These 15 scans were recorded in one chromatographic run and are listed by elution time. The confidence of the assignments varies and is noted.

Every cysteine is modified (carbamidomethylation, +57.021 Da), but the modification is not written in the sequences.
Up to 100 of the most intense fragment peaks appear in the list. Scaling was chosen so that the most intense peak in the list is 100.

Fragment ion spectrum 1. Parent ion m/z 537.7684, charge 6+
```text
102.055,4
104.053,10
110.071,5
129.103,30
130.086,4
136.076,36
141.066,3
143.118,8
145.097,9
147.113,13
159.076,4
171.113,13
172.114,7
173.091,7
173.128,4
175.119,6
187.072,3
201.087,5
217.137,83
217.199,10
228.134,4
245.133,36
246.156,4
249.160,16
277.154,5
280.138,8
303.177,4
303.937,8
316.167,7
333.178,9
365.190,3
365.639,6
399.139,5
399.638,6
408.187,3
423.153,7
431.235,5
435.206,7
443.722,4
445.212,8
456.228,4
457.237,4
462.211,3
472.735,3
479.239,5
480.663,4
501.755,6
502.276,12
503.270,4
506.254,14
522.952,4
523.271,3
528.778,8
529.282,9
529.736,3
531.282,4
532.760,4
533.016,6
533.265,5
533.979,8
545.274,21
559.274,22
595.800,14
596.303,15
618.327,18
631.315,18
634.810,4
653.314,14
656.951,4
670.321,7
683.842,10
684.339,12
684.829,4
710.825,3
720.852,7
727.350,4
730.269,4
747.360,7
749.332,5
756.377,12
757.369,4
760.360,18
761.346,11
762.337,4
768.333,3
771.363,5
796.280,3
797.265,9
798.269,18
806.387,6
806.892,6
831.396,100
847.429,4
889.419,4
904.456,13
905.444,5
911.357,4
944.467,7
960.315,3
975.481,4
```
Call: TAAKGEATAERPGEAAVASSPSKANGQEN(deam)GHVK
Est. probability: 0.55
Runners-up: TAAKGEATAERPGEAAVASSPSKAN(deam)GQENGHVK 0.05
Fragment ions (best match): 831.40 -> y25+++, 129.10 -> y1-H2O, 147.11 -> y1, 756.38 -> b16++, 684.34 -> y6, 683.84 -> y13++, 145.10 -> a2, 435.21 -> y8++, 173.09 -> b2, 720.85 -> b15++, 747.36 -> b16-H2O++, 806.89 -> y16++ isotope, 806.39 -> y16++, 110.07 -> H immonium, 102.06 -> E immonium, 727.35 -> y14++, 130.09 -> y1-NH3, 457.24 -> b14+++, 456.23 -> y13+++

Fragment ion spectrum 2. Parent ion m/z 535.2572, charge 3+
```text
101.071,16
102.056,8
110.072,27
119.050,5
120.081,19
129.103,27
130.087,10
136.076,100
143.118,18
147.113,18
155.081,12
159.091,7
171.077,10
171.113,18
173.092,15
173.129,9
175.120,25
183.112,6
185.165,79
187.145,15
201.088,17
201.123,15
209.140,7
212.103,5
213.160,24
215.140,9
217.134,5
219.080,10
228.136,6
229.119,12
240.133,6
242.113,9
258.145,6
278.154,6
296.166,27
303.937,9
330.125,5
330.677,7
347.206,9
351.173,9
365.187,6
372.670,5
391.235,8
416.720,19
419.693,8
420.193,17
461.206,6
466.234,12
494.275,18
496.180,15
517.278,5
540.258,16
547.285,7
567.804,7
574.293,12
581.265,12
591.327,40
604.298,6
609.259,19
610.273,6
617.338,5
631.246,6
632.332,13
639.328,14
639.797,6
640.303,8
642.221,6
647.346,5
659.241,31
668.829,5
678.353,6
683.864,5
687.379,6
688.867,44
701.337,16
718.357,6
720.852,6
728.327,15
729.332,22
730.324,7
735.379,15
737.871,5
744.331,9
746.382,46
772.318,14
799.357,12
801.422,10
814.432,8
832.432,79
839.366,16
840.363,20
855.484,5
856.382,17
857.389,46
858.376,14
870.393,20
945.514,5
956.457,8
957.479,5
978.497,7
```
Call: YN(deam)DQHIPGSPFTAR
Est. probability: 0.95
Runners-up: n/a
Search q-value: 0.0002
Species: Mus musculus
Residues the ladder does not order: N2-H5, T12-A13
Fragment ions: 136.08 -> Y immonium, 832.43 -> y8, 591.33 -> y5, 659.24 -> b5, 296.17 -> y5++, 110.07 -> H immonium, 175.12 -> y1, 120.08 -> F immonium, 416.72 -> y8++, 494.28 -> y4, 101.07 -> Q immonium, 735.38 -> y7, 496.18 -> internal N(deam)DQH, 772.32 -> b6, 574.29 -> y5-NH3, 347.21 -> y3, 242.11 -> internal PGS, 744.33 -> a6, 814.43 -> y8-H2O, 330.68 -> y6-H2O++, 631.25 -> a5, 720.85 -> y13++, 678.35 -> y6, 642.22 -> b5-NH3, 718.36 -> y7-NH3, 330.13 -> b5++, 945.51 -> y9

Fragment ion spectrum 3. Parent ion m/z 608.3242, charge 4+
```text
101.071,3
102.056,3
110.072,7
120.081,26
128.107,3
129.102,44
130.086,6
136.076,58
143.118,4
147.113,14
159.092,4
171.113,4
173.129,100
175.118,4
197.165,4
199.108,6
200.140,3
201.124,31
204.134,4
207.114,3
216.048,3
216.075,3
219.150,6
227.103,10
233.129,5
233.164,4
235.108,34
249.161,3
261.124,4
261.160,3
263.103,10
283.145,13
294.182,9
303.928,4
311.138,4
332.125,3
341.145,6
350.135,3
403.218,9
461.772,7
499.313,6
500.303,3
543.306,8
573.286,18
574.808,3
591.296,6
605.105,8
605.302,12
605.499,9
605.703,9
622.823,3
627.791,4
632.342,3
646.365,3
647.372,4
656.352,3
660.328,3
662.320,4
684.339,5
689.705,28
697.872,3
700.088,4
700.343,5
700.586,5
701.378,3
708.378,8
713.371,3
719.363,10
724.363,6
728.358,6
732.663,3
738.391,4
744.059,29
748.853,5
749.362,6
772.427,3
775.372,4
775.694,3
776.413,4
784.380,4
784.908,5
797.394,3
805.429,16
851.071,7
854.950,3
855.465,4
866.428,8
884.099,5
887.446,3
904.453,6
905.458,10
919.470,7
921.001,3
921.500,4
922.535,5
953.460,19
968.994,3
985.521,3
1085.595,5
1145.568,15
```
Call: SLYPEGSKPVKVPENPPSMVFK
Est. probability: 0.99
Runners-up: n/a
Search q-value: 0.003
Species: Mus musculus
Residues the ladder does not order: S1-L2, G6-K11, P13-E14, P17-V20
Fragment ions: 173.13 -> a2, 136.08 -> Y immonium, 129.10 -> y1-H2O, 201.12 -> b2, 744.06 -> y20+++, 689.71 -> y19+++, 120.08 -> F immonium, 573.29 -> y10++, 805.43 -> y7, 1145.57 -> y10, 147.11 -> y1, 227.10 -> internal PE, 294.18 -> y2, 403.22 -> y7++, 708.38 -> y6, 919.47 -> y8, 130.09 -> y1-NH3, 341.15 -> internal PEN, 199.11 -> internal PE-CO, 233.13 -> internal YP-CO, 921.50 -> y17++ isotope, 261.12 -> internal YP, 776.41 -> y14-NH3++, 921.00 -> y17++, 102.06 -> E immonium, 622.82 -> y11++, 985.52 -> y18++

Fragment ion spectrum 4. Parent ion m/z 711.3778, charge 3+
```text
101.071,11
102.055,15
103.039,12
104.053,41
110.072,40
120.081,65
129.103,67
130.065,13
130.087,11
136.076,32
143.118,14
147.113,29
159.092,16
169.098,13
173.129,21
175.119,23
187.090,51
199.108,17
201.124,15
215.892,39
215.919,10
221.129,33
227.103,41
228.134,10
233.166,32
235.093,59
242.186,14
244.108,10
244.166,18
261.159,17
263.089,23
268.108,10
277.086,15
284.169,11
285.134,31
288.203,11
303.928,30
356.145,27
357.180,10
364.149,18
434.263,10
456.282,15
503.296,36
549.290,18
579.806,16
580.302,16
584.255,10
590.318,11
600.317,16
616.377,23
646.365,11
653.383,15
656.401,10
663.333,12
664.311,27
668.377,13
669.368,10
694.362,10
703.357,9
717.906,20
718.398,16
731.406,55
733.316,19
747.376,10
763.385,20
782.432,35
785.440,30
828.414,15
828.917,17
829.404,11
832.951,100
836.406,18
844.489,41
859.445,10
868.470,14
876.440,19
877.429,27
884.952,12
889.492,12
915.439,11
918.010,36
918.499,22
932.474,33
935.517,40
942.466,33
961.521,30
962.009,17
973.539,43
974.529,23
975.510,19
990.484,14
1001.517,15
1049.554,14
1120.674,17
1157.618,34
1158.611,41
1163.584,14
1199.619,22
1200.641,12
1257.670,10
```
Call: MMSNGILKVPAINVN(deam)DSVTK
Est. probability: 0.85
Runners-up: KLDVSIEM(ox)PEELDISQLR with an M+1 precursor 0.05
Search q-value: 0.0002
Residues the ladder does not order: S3-K8, P10-I12, S17-T19
Fragment ions (best match): 129.10 -> y1-H2O, 235.09 -> a2, 104.05 -> M immonium, 1158.61 -> y11, 935.52 -> y18++, 147.11 -> y1, 664.31 -> y6, 877.43 -> y8, 263.09 -> b2, 974.53 -> b9, 763.39 -> y7, 549.29 -> y5, 580.30 -> y11++ isotope, 579.81 -> y11++, 130.09 -> y1-NH3, 1257.67 -> y12, 434.26 -> y4

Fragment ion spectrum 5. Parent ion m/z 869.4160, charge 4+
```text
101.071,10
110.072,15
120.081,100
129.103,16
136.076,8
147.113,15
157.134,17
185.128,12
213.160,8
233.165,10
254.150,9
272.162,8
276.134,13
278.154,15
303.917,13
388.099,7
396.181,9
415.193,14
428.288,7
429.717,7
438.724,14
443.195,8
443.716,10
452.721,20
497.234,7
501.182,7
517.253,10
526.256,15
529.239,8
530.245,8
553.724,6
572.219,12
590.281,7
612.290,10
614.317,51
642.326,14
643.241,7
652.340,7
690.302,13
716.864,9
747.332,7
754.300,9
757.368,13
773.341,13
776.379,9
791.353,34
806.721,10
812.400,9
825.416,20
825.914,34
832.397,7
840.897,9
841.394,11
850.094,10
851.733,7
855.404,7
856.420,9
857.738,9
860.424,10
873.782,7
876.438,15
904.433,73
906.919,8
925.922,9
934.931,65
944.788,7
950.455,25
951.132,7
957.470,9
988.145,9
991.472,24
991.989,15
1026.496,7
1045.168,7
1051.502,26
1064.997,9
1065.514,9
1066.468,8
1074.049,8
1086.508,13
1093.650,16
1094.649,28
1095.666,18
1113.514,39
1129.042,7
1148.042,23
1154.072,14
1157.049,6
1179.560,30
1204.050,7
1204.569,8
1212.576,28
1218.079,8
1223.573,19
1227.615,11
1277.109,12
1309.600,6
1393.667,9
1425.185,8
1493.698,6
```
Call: FRCPETLFQ(-nh3)PSFIGMESAGIHETTYNSIMK
Est. probability: 0.45
Runners-up: n/a
Fragment ions: 120.08 -> F immonium, 904.43 -> b7, 934.93 -> y17++, 791.35 -> b6, 1212.58 -> y22++, 1051.50 -> b8, 991.47 -> y18++, 1148.04 -> y21-H2O++, 452.72 -> b7++, 1223.57 -> y10, 129.10 -> y1-H2O, 147.11 -> y1, 526.26 -> b8++, 278.15 -> y2, 876.44 -> a7, 110.07 -> H immonium, 1086.51 -> y9, 773.34 -> b6-H2O, 690.30 -> b5, 1277.11 -> y23-H2O++, 841.39 -> y15++ isotope, 612.29 -> y10++, 517.25 -> b8-H2O++, 443.72 -> b7-H2O++, 776.38 -> y14++, 957.47 -> y8, 396.18 -> b6++, 1065.00 -> y19++, 840.90 -> y15++, 925.92 -> y17-H2O++, 1393.67 -> y12, 857.74 -> y23+++, 856.42 -> y7, 136.08 -> Y immonium, 443.20 -> internal FQ(-nh3)PS, 1204.05 -> y22-NH3++, 832.40 -> b14++, 1157.05 -> y21++, 1493.70 -> b12

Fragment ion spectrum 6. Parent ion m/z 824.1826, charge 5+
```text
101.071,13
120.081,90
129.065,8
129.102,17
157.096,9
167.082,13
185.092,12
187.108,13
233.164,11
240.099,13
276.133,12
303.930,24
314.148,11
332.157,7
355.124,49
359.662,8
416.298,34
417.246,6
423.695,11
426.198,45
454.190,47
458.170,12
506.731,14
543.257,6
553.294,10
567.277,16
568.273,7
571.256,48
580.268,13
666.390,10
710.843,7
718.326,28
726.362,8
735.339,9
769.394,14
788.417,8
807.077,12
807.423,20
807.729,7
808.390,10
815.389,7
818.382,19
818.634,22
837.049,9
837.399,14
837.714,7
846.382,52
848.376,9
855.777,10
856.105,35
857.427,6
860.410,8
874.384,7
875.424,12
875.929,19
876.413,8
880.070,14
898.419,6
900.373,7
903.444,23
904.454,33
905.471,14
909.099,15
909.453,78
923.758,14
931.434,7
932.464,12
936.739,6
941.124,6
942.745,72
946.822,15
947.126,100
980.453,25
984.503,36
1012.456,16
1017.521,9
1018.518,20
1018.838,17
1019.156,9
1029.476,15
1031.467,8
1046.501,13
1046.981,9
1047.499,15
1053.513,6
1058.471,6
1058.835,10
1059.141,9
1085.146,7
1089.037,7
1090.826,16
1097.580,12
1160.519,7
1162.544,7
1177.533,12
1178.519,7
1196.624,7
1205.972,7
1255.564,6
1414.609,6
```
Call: no peptide assigned

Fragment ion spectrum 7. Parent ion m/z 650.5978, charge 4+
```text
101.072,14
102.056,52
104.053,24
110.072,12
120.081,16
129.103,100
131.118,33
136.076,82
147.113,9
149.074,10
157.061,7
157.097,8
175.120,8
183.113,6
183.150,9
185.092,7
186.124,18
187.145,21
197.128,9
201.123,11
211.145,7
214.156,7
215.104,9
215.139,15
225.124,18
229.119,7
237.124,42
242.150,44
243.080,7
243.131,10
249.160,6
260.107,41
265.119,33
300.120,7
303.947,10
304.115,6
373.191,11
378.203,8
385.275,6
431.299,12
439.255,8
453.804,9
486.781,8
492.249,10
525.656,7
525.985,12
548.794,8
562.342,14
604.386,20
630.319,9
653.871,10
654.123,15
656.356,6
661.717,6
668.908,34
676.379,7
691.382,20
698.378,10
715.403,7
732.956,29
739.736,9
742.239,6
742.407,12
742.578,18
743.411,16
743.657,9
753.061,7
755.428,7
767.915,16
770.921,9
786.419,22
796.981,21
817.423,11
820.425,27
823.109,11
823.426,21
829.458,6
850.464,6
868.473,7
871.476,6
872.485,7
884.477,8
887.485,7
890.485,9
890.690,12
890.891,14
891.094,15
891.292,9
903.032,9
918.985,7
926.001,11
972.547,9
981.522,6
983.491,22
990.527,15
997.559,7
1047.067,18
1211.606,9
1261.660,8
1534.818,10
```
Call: IQTYLESTKPIIDLYEEMGKVK with an M+1 precursor
Est. probability: 0.90
Runners-up: n/a
Species: Mus musculus
Residues the ladder does not order: I1-Q2, T3-Y4, S7-K9, P10-I12, G19-V21
Fragment ions: 129.10 -> y1-H2O, 136.08 -> Y immonium, 102.06 -> E immonium, 242.15 -> b2, 820.43 -> y7, 104.05 -> M immonium, 983.49 -> y8, 786.42 -> y20+++, 691.38 -> y6, 225.12 -> b2-NH3, 1047.07 -> y18++, 767.92 -> y13++, 990.53 -> y17++, 562.34 -> y5, 101.07 -> Q immonium, 431.30 -> y4, 926.00 -> y16++, 492.25 -> y8++, 1534.82 -> y13, 698.38 -> y18+++, 147.11 -> y1, 1211.61 -> y10, 548.79 -> y9++, 378.20 -> internal TYL, 439.26 -> internal PIID, 715.40 -> internal PIIDLY, 214.16 -> a2, 981.52 -> y17-H2O++

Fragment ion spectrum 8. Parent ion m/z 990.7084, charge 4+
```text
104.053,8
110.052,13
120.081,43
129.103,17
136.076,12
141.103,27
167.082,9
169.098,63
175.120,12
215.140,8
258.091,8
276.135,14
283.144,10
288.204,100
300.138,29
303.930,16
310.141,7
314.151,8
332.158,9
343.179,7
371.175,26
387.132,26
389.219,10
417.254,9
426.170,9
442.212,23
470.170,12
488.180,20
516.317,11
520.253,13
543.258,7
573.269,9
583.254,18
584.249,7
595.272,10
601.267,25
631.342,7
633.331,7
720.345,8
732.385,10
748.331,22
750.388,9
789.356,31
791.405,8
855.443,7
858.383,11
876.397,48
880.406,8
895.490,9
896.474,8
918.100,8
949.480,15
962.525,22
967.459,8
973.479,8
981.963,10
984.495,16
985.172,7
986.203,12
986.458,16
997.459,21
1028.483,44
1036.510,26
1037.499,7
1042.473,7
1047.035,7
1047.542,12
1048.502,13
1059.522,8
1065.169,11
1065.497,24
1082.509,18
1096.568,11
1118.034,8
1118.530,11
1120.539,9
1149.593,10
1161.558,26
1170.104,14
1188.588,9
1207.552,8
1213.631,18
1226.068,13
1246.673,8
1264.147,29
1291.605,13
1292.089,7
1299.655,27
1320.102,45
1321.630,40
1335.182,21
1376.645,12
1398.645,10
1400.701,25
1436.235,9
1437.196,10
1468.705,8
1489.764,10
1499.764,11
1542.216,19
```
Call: CPETLFQPSFIGMESAGIHETTYN(-nh3)SIM(ox)KCDIDIR
Est. probability: 0.30
Runners-up: n/a
Fragment ions: 288.20 -> y2, 876.40 -> b7, 120.08 -> F immonium, 387.13 -> b3, 601.27 -> b5, 748.33 -> b6, 488.18 -> b4, 583.25 -> b5-H2O, 986.46 -> precursor-NH3++++, 1048.50 -> y8-H2O, 175.12 -> y1, 470.17 -> b4-H2O, 986.20 -> precursor-H2O++++, 136.08 -> Y immonium, 1118.53 -> y19++, 516.32 -> y4, 858.38 -> b7-H2O, 389.22 -> internal LFQ, 573.27 -> a5, 1120.54 -> y29+++, 1207.55 -> b10, 104.05 -> M immonium, 258.09 -> b2, 967.46 -> y25+++, 720.35 -> a6, 631.34 -> y5, 1042.47 -> b9-H2O, 1292.09 -> y22++, 543.26 -> y13+++

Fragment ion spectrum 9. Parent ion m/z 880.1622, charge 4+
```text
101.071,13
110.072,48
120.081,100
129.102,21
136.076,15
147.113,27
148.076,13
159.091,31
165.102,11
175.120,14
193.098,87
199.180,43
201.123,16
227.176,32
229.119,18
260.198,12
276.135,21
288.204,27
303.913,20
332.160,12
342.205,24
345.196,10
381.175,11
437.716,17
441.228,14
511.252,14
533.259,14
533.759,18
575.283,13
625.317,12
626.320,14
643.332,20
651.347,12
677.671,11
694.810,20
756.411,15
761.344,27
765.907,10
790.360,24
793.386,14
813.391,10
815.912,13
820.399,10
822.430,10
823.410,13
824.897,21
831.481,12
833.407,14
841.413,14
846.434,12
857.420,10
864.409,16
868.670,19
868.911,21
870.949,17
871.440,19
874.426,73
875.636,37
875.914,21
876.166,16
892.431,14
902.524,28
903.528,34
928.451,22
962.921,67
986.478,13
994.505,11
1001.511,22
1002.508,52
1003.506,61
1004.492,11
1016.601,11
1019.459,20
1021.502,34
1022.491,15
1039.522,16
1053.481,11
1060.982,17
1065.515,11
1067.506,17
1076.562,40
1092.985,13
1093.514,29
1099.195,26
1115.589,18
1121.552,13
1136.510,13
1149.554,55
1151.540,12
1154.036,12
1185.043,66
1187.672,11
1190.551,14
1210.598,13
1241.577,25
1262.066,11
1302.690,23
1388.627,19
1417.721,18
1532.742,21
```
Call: FRCPEALFQPSFLGMESCGIHETTFN(-nh3)SIMK
Est. probability: 0.35
Runners-up: n/a
Fragment ions: 120.08 -> F immonium, 874.43 -> b7, 962.92 -> y17++, 1185.04 -> y21++, 1149.55 -> b9, 110.07 -> H immonium, 1021.50 -> b8, 761.34 -> b6, 147.11 -> y1, 790.36 -> y21+++, 129.10 -> y1-H2O, 875.91 -> precursor-NH3++++, 1019.46 -> y18++, 437.72 -> b7++, 876.17 -> precursor-NH3++++ isotope, 511.25 -> b8++, 1190.55 -> y10, 1136.51 -> y20++, 1121.55 -> a9, 101.07 -> Q immonium, 1092.99 -> y19++, 575.28 -> y5, 823.41 -> y7, 332.16 -> internal PSF, 846.43 -> a7, 1053.48 -> y9, 381.18 -> b6++

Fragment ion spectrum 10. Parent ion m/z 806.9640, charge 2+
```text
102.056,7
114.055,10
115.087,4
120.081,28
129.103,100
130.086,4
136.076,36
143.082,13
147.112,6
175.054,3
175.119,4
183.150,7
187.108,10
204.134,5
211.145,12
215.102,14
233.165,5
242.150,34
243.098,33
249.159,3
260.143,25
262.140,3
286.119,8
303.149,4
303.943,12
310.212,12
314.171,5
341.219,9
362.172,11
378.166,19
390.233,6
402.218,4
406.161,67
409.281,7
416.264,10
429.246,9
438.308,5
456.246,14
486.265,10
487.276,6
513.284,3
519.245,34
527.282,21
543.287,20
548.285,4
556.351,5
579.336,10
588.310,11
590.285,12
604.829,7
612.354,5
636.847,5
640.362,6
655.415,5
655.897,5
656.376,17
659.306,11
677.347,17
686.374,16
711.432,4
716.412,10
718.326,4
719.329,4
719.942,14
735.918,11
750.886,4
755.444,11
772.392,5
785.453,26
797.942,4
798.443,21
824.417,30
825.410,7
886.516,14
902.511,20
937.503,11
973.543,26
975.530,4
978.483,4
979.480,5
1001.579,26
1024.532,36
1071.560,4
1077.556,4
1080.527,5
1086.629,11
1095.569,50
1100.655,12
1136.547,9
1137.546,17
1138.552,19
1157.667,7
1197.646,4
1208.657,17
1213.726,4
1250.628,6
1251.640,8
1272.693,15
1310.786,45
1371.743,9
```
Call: (carb)-MKPLVVFVLGGPGAGK
Est. probability: 0.65
Runners-up: MK(carb)PLVVFVLGGPGAGK 0.20
Species: Mus musculus
Fragment ions (best match): 129.10 -> y1-H2O, 1310.79 -> y14, 120.08 -> F immonium, 1001.58 -> y11, 798.44 -> precursor-NH3++, 902.51 -> y10, 543.29 -> y7, 656.38 -> y8, 719.94 -> y15++, 310.21 -> internal PLV, 1100.66 -> y12, 755.44 -> y9, 187.11 -> y2-NH3, 486.27 -> y6, 429.25 -> y5, 286.12 -> b2-NH3, 409.28 -> internal PLVV, 147.11 -> y1, 612.35 -> b5, 204.13 -> y2, 438.31 -> internal KPLV, 556.35 -> internal PLVVF, 655.90 -> y14++, 655.42 -> internal PLVVFV, 303.15 -> b2, 130.09 -> y1-NH3, 711.43 -> b6, 1213.73 -> y13, 175.05 -> b1, 513.28 -> b4

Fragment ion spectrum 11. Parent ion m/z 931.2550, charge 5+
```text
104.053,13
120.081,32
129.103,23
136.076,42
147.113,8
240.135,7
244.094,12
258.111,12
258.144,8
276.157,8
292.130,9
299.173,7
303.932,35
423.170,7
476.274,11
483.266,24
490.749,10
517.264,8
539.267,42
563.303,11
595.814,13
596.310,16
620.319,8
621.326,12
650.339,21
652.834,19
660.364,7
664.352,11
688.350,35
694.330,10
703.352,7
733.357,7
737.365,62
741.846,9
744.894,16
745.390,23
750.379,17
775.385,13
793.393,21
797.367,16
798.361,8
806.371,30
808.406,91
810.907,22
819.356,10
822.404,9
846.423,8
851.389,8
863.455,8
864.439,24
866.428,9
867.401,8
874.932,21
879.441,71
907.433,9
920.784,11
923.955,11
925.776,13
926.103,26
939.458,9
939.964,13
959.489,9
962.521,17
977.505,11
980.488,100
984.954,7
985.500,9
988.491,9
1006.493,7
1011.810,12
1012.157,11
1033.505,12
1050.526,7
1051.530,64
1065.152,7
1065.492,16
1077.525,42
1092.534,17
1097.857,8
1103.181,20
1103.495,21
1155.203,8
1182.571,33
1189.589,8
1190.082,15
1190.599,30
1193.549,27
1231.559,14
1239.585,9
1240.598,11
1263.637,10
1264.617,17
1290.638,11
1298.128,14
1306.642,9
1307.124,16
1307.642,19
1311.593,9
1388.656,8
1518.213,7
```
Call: SKTYGNVLVLDGVIQCTERDEFSYQEMIANLPLCSHPNPR with an M+1 precursor
Est. probability: 0.65
Runners-up: SKTYGNVLVLDGVIQ(deam)CTERDEFSYQEMIANLPLCSHPNPR 0.10; SKTYGNVLVLDGVIQCTERDEFSYQ(deam)EMIANLPLCSHPNPR 0.10
Species: Mus musculus
Fragment ions (best match): 980.49 -> y8, 136.08 -> Y immonium, 539.27 -> y9++, 1077.53 -> y9, 688.35 -> y12++, 120.08 -> F immonium, 1190.60 -> y10, 1193.55 -> y20-NH3++, 926.10 -> b24+++ isotope, 483.27 -> y4, 745.39 -> y13++ isotope, 874.93 -> y15++, 793.39 -> b21+++, 652.83 -> y11++, 962.52 -> b9, 750.38 -> b7, 744.89 -> y13++, 596.31 -> b11++ isotope, 1190.08 -> b21++ isotope, 1298.13 -> b23-NH3++, 595.81 -> b11++, 925.78 -> b24+++, 104.05 -> M immonium, 621.33 -> y5 isotope, 490.75 -> y8++, 866.43 -> y15-NH3++, 1306.64 -> b23++, 620.32 -> y5, 863.46 -> b8, 1189.59 -> b21++, 846.42 -> b8-NH3, 867.40 -> y7, 299.17 -> b3-H2O, 733.36 -> b7-NH3

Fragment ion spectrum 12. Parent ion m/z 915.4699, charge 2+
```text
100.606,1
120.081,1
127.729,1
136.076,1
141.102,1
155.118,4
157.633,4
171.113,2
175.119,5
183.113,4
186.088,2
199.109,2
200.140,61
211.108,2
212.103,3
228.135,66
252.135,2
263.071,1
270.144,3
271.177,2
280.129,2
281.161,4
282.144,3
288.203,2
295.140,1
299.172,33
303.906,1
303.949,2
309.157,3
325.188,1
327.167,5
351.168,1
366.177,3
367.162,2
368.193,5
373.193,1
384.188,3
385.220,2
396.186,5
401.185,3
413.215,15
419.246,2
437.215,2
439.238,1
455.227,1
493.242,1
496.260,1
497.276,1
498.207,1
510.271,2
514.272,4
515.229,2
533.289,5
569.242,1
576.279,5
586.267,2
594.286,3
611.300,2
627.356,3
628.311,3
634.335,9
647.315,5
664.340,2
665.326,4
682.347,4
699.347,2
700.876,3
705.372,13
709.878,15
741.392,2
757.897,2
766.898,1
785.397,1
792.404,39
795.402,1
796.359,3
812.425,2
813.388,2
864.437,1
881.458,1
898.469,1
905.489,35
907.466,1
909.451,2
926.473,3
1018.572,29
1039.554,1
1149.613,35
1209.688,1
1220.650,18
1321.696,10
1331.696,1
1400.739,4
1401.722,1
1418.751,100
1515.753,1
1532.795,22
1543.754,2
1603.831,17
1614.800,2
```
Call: unknown

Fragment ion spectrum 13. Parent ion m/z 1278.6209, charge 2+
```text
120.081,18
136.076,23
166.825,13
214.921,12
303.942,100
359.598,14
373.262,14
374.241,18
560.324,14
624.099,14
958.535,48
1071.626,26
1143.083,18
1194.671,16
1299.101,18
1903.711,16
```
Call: ACDLPAWVHFPDTERAEWLNK with an M+1 precursor
Est. probability: 0.60
Runners-up: n/a
Fragment ions: 374.24 -> y3, 120.08 -> F immonium, 560.32 -> y4

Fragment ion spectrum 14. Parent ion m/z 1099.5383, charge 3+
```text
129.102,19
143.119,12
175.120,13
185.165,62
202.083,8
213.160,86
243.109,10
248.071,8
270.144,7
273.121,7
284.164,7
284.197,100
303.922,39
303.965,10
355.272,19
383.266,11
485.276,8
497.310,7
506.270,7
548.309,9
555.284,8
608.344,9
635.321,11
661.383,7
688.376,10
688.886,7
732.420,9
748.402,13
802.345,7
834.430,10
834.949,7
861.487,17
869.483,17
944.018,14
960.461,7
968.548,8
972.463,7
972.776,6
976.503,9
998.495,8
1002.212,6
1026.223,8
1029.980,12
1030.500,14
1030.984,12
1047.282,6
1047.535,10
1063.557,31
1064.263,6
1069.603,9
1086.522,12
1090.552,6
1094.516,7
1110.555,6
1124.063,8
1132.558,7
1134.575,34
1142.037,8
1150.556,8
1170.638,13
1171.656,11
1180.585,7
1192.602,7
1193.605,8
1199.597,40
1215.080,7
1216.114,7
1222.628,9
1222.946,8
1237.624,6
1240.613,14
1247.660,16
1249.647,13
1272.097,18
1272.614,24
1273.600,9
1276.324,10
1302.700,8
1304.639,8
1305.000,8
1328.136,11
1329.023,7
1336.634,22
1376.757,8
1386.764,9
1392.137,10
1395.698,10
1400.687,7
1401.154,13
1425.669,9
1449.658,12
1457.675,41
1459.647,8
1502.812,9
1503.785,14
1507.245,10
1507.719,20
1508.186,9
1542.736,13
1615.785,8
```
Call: VLAVNQENEQLM(ox)EDYEKLASDLLEW(diox)IR
Est. probability: 0.90
Runners-up: n/a
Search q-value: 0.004
Species: Mus musculus
Residues the ladder does not order: V1-L2, M12-D14, Y15-E16, W25-I26
Fragment ions: 284.20 -> b3, 213.16 -> b2, 185.17 -> a2, 1457.68 -> y23++, 1134.58 -> y9, 1063.56 -> y8, 1336.63 -> y21++, 355.27 -> a4, 1272.10 -> y20++, 861.49 -> y6, 1247.66 -> y10, 175.12 -> y1, 748.40 -> y5, 1542.74 -> y25++, 1086.52 -> y17++, 1029.98 -> y16++, 1328.14 -> y21-NH3++, 383.27 -> b4, 635.32 -> y4, 688.38 -> y11++, 1392.14 -> y22-NH3++, 243.11 -> internal NQ, 834.43 -> y13++, 976.50 -> y7, 608.34 -> b6-NH3, 1425.67 -> y23-CH4SO++, 1142.04 -> y18-NH3++, 1150.56 -> y18++, 1215.08 -> y19++, 497.31 -> b5, 506.27 -> y3

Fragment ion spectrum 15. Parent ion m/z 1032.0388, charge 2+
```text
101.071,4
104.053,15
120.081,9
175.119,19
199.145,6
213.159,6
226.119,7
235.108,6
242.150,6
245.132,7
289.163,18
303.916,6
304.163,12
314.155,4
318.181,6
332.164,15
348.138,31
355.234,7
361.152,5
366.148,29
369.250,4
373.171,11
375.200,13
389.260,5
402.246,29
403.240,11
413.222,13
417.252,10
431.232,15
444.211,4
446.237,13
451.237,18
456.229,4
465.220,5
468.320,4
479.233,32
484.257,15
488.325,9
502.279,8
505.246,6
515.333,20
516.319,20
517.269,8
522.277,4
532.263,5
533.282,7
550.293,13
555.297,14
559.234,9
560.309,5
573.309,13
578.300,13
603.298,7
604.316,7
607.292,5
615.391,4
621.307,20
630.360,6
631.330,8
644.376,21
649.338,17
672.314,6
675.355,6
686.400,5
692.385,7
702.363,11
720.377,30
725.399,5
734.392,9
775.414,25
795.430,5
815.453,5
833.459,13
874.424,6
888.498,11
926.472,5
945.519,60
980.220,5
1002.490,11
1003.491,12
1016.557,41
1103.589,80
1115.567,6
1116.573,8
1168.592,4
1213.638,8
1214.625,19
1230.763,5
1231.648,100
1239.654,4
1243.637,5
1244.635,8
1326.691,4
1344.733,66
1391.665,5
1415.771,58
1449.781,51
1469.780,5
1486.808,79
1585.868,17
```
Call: none found

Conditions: The sample under study is from Mus musculus. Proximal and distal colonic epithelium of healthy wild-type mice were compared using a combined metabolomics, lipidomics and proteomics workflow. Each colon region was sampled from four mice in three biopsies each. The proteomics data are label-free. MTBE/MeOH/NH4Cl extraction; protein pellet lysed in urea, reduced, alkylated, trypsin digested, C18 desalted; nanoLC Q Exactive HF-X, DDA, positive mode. Conditions of this sample: genotype: wild type; health: healthy. Peptides were generated by digestion with trypsin. Note that the data were acquired on Q Exactive HF-X with HCD fragmentation.